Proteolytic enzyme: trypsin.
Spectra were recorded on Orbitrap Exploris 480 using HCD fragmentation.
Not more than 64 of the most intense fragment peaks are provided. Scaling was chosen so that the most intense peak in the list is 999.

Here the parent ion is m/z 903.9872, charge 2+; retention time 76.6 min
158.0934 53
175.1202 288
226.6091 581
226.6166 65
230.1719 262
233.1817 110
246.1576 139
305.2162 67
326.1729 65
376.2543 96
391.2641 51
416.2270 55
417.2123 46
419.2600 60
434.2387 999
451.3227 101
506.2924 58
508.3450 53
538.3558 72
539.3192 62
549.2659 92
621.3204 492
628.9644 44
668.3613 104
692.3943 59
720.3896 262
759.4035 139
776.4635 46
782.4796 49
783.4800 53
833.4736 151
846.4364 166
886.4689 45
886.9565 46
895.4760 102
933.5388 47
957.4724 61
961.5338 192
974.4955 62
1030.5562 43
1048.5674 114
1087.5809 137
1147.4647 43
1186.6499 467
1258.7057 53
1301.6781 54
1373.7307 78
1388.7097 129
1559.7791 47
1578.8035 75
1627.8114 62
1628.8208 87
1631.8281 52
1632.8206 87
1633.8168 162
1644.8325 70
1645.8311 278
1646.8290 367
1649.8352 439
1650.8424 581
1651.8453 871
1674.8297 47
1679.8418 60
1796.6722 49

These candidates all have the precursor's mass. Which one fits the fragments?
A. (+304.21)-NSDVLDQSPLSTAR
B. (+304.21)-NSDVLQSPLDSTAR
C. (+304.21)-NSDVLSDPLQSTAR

B, namely (+304.21)-NSDVLQSPLDSTAR. Matches among the b and y ions: 15 for A, 20 for B and 15 for C.

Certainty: secure
Annotation:
ion	m/z
y1+	175.1202
y2+	246.1576
y4+	434.2387
y5+	549.2659
y7+	759.4035
y8+	846.4364
y9+	974.4955
y10+	1087.5809
y11+	1186.6499
y12+	1301.6781
y13+	1388.7097
b1+	419.2600
b2+	506.2924
b3+	621.3204
b4+	720.3896
b5+	833.4736
b6+	961.5338
b7+	1048.5674
b9+	1258.7057
b10+	1373.7307
y1-NH3+	158.0934
y4-H2O+	416.2270
y4-NH3+	417.2123
y9-NH3+	957.4724
b7-H2O+	1030.5562
a1+	391.2641
a4+	692.3943
a6+	933.5388
precursor-NH3++	895.4760
internal PLD	326.1729
cleaved tag	305.2162